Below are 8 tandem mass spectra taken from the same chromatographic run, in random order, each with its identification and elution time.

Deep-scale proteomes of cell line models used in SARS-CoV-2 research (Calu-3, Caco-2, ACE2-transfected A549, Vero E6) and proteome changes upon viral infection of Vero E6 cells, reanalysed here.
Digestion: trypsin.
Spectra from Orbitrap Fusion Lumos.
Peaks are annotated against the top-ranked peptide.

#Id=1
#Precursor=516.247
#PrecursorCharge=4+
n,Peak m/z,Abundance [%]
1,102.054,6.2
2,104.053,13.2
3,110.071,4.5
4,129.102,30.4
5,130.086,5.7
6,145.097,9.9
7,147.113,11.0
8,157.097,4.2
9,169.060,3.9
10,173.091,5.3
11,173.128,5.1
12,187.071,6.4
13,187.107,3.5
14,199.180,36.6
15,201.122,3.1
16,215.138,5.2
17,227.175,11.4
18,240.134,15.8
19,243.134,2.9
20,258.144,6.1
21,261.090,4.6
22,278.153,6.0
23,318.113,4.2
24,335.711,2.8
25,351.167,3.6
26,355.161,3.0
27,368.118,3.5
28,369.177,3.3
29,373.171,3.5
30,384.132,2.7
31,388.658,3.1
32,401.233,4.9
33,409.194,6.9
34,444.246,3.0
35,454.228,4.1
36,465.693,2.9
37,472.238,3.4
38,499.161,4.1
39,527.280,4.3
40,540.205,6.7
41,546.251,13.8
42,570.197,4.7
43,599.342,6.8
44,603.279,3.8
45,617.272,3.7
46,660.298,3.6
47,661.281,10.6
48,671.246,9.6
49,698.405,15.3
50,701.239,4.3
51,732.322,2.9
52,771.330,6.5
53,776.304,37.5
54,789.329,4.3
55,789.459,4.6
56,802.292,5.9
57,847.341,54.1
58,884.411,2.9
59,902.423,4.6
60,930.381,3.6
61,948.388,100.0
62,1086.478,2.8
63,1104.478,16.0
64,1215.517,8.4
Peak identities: 102.054 immonium E, 104.053 immonium M, 110.071 immonium H, 129.102 y1-18, 130.086 y1-17, 145.097 internal TA-28, 147.113 y1, 157.097 internal GV, 169.060 internal EG-18, 173.091 internal TA, 173.128 internal VT-28, 187.071 internal EG, 199.180 a2, 201.122 internal VT, 215.138 internal IE-28, 227.175 b2, 240.134 internal EK-18, 243.134 internal IE, 258.144 internal EK, 261.090 internal ME, 278.153 y2, 318.113 internal MEG, 355.161 internal EKD-18, 368.118 internal DDH, 373.171 internal EKD, 384.132 internal DHM, 388.658 y6(2+), 409.194 y3, 465.693 y8-18(2+), 472.238 internal EKDV, 499.161 internal DDHM, 546.251 y4, 599.342 b5, 617.272 y11(2+), 661.281 y5, 698.405 b6, 732.322 y13(2+), 776.304 y6, 847.341 y7, 884.411 b16-17(2+), 930.381 y8-18, 948.388 y8, 1086.478 y10-18, 1104.478 y10, 1215.517 y11-18
Proposed sequence: IIEKDVMEGVTADDHMMK
Posterior probability: 99%
Elution time: 8.8 minutes

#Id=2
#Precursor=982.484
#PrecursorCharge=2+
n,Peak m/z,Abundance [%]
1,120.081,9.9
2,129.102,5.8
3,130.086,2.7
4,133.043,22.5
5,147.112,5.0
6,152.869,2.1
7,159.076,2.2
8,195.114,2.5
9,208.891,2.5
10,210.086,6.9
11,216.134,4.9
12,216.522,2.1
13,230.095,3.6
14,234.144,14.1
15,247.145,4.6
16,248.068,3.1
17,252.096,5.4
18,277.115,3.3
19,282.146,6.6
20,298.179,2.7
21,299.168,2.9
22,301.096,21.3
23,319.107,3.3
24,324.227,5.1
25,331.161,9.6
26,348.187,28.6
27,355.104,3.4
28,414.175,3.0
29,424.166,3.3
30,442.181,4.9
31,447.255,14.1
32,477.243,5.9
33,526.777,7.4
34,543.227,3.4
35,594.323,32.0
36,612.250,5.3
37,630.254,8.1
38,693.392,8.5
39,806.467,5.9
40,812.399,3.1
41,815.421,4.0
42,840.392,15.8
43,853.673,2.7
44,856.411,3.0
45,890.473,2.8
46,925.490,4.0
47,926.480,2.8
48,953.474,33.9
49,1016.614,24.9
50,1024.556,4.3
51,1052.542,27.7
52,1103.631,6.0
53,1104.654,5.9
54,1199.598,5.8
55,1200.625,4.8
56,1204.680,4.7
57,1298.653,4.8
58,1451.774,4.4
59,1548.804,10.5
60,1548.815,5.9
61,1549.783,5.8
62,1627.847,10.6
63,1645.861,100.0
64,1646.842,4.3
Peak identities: 120.081 immonium F, 129.102 y1-18, 130.086 y1-17, 133.043 immonium C(cam), 147.112 y1, 159.076 b2, 195.114 internal PP, 216.134 y2-18, 234.144 y2, 247.145 internal VF, 248.068 internal SC(+57.02), 282.146 internal PPS, 301.096 b3-18, 319.107 b3, 324.227 internal PLL, 331.161 y3-17, 348.187 y3, 447.255 y4, 594.323 y5, 630.254 internal PPSC(+57.02)TS, 693.392 y6, 806.467 y7, 1016.614 y9, 1103.631 y10, 1204.680 y11, 1548.804 y14, 1627.847 y15-18, 1645.861 y15
Proposed sequence: ASC(+57.02)PPSC(+57.02)TSPLLVFVNSK
Posterior probability: 99%
Elution time: 13.6 minutes

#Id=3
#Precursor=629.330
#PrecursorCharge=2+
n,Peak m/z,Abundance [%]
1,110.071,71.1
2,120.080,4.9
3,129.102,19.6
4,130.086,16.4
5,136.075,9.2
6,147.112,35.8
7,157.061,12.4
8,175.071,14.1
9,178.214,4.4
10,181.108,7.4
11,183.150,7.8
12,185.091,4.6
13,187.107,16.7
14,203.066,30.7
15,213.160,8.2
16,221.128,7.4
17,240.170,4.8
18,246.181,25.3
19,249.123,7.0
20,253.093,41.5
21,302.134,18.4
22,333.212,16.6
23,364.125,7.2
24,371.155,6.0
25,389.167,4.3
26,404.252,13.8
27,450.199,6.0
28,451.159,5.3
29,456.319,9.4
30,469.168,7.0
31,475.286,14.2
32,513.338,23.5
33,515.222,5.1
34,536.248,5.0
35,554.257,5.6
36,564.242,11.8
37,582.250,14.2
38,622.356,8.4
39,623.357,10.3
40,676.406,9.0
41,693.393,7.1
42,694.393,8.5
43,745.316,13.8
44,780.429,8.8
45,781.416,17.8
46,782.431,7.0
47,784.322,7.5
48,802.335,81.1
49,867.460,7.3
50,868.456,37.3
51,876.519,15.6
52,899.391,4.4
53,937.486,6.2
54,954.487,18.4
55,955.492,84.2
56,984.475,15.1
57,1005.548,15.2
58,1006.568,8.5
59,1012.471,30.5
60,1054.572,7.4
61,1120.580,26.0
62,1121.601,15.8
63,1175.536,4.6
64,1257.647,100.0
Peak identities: 110.071 immonium H, 129.102 y1-18, 130.086 y1-17, 136.075 immonium Y, 147.112 y1, 213.160 internal IV, 246.181 y2, 253.093 b2, 364.125 b3-18, 450.199 b8(2+), 451.159 b4-18, 456.319 y4, 469.168 b4, 513.338 y5, 554.257 a5, 564.242 b5-18, 582.250 b5, 676.406 y6, 745.316 b6, 784.322 b7-18, 802.335 b7, 876.519 y8, 899.391 b8, 984.475 a9, 1005.548 y9, 1012.471 b9, 1120.580 y10, 1257.647 p
Proposed sequence: HDESLYGPIVK
Posterior probability: 99%
Probable second peptide in the scan: SDVSSSAFAASVK, 2+, precursor 628.31. Ions: 203.066 b2, 302.134 b3, 333.212 y3, 389.167 b4, 404.252 y4, 475.286 y5, 622.356 y6, 693.393 y7, 780.429 y8, 867.460 y9, 954.487 y10
Elution time: 7.7 minutes

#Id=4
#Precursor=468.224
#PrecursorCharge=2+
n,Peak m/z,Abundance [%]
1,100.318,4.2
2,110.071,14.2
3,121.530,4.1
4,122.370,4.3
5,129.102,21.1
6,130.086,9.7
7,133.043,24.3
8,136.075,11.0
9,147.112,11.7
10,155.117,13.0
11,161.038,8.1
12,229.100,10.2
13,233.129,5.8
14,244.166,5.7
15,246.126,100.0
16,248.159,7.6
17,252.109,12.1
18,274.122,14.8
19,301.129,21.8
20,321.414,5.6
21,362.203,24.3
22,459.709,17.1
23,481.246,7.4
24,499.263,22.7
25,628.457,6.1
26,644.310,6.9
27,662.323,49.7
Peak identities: 110.071 immonium H, 129.102 y1-18, 130.086 y1-17, 133.043 a1, 136.075 immonium Y, 147.112 y1, 246.126 a2, 248.159 y2, 252.109 internal HN, 274.122 b2, 301.129 internal YH, 362.203 y3, 459.709 p-17(2+), 481.246 y4-18, 499.263 y4, 644.310 y5-18, 662.323 y5
Proposed sequence: C(+57.02)LYHNTK
Posterior probability: 99%
Elution time: 2.5 minutes

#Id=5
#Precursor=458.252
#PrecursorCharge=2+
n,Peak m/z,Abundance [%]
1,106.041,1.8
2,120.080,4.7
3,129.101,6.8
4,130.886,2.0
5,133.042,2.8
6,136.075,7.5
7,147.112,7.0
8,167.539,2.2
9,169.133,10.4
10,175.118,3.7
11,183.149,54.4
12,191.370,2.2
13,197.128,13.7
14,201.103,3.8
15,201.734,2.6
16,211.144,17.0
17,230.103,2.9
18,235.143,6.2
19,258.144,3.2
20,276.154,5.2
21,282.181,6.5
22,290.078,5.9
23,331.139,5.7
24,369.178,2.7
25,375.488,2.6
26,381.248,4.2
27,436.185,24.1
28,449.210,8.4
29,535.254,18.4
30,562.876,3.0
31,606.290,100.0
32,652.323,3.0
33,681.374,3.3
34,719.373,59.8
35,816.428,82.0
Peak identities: 129.101 y1-18, 133.042 immonium C(cam), 147.112 y1, 169.133 a2, 183.149 internal PI-28, 197.128 b2, 211.144 internal PI, 258.144 y2-18, 276.154 y2, 282.181 internal PIA, 290.078 internal C(+57.02)E, 381.248 b4, 436.185 y3, 535.254 y4, 606.290 y5, 719.373 y6, 816.428 y7
Proposed sequence: VPIAVC(+57.02)EK
Posterior probability: 99%
Elution time: 6.1 minutes

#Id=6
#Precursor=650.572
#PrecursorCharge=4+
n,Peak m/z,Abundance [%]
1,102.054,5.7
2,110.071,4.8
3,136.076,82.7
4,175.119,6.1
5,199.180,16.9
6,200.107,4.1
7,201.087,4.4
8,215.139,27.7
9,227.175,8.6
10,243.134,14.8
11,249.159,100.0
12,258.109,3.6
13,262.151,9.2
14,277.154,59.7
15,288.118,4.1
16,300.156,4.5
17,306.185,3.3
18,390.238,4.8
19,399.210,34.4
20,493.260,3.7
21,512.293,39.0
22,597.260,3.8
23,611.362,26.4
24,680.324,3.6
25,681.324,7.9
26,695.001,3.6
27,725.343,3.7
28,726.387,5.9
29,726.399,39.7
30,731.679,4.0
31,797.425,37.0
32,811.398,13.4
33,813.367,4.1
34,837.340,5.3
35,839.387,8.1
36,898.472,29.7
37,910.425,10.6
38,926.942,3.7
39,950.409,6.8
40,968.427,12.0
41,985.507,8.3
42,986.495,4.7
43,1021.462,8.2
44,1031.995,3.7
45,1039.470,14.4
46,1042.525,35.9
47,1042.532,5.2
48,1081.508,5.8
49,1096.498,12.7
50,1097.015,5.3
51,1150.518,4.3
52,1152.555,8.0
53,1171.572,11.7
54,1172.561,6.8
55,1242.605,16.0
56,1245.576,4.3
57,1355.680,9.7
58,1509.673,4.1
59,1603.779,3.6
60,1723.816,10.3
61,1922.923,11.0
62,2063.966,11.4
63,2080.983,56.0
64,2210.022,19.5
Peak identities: 102.054 immonium E, 110.071 immonium H, 136.076 immonium Y, 175.119 y1, 199.180 internal LL-28, 200.107 y3(2+), 201.087 internal AE, 215.139 internal LE-28, 227.175 internal LL, 243.134 internal LE, 249.159 a2, 258.109 internal AEG, 262.151 y2, 277.154 b2, 288.118 internal EGT, 300.156 internal LEG, 306.185 y5(2+), 390.238 b3, 399.210 y3, 493.260 y9(2+), 512.293 y4, 611.362 y5, 726.387 y6, 797.425 y7, 811.398 y15(2+), 898.472 y8, 985.507 y9, 1031.995 y20-18(2+), 1042.525 y10, 1097.015 y21-17(2+), 1171.572 y11, 1242.605 y12, 1355.680 y13, 1603.779 y15-18, 1922.923 y18, 2063.966 y20-17, 2080.983 y20, 2210.022 y21
Proposed sequence: YLLEGTAETHELAEGSTADVLHSR
Posterior probability: 99%
Elution time: 10.2 minutes

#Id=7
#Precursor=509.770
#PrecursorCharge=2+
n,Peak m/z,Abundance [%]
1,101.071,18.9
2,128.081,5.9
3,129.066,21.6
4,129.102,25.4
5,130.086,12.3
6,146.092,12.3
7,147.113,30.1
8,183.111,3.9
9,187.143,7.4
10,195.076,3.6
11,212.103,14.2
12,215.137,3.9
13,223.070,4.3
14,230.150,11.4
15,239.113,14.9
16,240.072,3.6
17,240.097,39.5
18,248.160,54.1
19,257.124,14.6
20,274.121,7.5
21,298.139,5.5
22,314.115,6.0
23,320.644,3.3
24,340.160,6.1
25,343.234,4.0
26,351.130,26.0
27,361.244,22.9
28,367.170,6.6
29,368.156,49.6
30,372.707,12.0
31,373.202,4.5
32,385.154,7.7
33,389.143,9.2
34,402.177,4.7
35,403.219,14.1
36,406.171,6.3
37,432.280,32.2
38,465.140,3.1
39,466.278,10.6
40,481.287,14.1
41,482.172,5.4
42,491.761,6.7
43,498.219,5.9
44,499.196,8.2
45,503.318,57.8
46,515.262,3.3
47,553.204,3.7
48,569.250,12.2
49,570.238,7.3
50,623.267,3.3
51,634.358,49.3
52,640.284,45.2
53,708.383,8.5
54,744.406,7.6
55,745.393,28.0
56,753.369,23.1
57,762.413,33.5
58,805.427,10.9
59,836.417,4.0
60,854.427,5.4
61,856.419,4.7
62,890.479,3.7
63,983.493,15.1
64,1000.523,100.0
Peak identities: 101.071 a1, 129.102 y1-18, 130.086 y1-17, 147.113 y1, 187.143 internal LT-28, 215.137 internal LT, 230.150 y2-18, 239.113 b2-18, 240.097 b2-17, 248.160 y2, 257.124 b2, 274.121 internal MAA, 343.234 y3-18, 361.244 y3, 367.170 b3-18, 368.156 b3-17, 372.707 y7-18(2+), 373.202 y7-17(2+), 402.177 internal QMAA, 432.280 y4, 499.196 b4-17, 503.318 y5, 569.250 b5-18, 570.238 b5-17, 634.358 y6, 640.284 b6-18, 744.406 y7-18, 745.393 y7-17, 753.369 b7-18, 762.413 y7, 890.479 y8
Proposed sequence: QQQMAALTK
Posterior probability: 99%
Elution time: 5.2 minutes

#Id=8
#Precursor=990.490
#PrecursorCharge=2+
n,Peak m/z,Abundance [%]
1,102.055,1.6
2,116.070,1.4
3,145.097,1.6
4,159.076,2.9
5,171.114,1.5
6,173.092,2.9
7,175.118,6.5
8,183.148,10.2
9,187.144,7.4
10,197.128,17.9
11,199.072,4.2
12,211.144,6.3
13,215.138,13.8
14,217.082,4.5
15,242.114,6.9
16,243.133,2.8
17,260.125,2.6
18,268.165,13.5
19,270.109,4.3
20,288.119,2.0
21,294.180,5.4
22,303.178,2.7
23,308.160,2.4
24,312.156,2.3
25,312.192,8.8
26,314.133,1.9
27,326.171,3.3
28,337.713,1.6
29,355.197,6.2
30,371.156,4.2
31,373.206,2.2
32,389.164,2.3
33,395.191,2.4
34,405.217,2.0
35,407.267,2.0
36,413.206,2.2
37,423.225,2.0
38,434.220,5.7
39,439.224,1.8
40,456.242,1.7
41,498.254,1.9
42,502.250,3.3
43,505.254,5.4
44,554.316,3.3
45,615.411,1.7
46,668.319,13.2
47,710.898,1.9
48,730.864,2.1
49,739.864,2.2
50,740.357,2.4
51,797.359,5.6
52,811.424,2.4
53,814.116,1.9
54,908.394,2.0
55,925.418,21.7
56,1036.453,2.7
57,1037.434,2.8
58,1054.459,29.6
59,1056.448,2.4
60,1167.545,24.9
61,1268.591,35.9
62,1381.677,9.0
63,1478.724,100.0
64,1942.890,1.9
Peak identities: 102.055 immonium E, 145.097 internal TA-28, 159.076 internal AS, 173.092 internal TA, 175.118 y1, 183.148 internal PL-28, 187.144 a2, 197.128 b2-18, 199.072 internal SE-18, 211.144 internal PL, 215.138 b2, 217.082 internal SE, 242.114 internal TAS-18, 243.133 internal LE, 260.125 internal TAS, 268.165 b3-18, 270.109 internal ASE-18, 288.119 internal ASE, 294.180 internal PLT-18, 303.178 y2, 312.192 internal PLT, 314.133 internal SEP, 355.197 b4-18, 373.206 b4, 389.164 internal TASE, 434.220 y3, 502.250 b5, 505.254 y4, 554.316 internal PLTLE, 668.319 y5, 730.864 y12-18(2+), 739.864 y12(2+), 797.359 y6, 908.394 y7-17, 925.418 y7, 1036.453 y8-18, 1037.434 y8-17, 1054.459 y8, 1167.545 y9, 1268.591 y10, 1381.677 y11, 1478.724 y12
Proposed sequence: LTASEPLTLEQEYAMQR
Posterior probability: 99%
Elution time: 11.8 minutes